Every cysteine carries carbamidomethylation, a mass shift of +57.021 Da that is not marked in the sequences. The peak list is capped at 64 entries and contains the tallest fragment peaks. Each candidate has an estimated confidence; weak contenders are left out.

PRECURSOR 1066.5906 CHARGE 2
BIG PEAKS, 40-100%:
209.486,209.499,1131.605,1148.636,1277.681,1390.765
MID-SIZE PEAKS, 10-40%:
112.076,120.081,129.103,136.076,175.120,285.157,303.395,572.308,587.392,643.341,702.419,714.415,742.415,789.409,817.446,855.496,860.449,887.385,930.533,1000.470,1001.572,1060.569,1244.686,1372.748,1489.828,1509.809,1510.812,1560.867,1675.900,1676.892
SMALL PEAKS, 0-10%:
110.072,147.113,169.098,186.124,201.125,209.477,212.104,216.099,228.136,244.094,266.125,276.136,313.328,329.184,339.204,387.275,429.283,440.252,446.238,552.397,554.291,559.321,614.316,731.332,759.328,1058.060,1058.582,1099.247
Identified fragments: [(175.120, "y1+"), (387.275, "y3+"), (587.392, "y5+"), (702.419, "y6+"), (817.446, "y7+"), (930.533, "y8+"), (1001.572, "y9+"), (1148.636, "y10+"), (1277.681, "y11+"), (1390.765, "y12+"), (1489.828, "y13+"), (1560.867, "y14+"), (1675.900, "y15+"), (572.308, "b5+"), (643.341, "b6+"), (742.415, "b7+"), (855.496, "b8+"), (1131.605, "b10+"), (1372.748, "y12-H2O+"), (440.252, "b4-NH3+"), (554.291, "b5-H2O+"), (714.415, "a7+"), (201.125, "SL internal"), (216.099, "TN internal"), (228.136, "NL internal"), (329.184, "TNL internal"), (120.081, "immonium F"), (1676.892, "y15+ M+1")]
Ranked matches: {"KTNLDAVIEFAIDDSLLVR": "99%"}
Modified residues: none
Formula: C95H158N24O31
Calculated mass: 2131.1525 Da
Bonds covered: 13 of 18
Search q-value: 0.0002
Protein match: Adenylate kinase 2 (Ak2, Q9U915)
Neutral mass: 2131.167 Da

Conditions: Sample source (organism): Drosophila melanogaster. The proteins had been digested by trypsin. Ions fragmented via HCD.